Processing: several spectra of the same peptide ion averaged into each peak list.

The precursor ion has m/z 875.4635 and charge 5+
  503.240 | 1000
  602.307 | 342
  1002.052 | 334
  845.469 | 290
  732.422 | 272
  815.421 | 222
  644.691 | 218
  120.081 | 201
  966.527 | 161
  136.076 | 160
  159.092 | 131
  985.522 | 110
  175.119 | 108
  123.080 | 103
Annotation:
| m/z | ion |
|---|---|
| 175.12 | y1 +R |
| 503.24 | y4 +PC[+57.0215]A |
| 602.31 | y5 +V |
| 815.42 | y7 +NV |
| 985.52 | y9 +GL |
| 732.42 | b12²⁺ |
| 845.47 | b14²⁺ +PE |
| 966.53 | b16²⁺ +IE |
| 644.69 | b16³⁺ |
| 1002.05 | b17²⁺ +A |
| 120.08 | b2-NH3²⁺ |
| 136.08 | Y immonium |
Rank 1: RVVELEKPHYIVPEIEAIATDMLIQLEEEGLNVVPC[+57.0215]AR, about even, 60%

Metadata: The biological source of the sample is Escherichia coli. Fragmentation mode: HCD.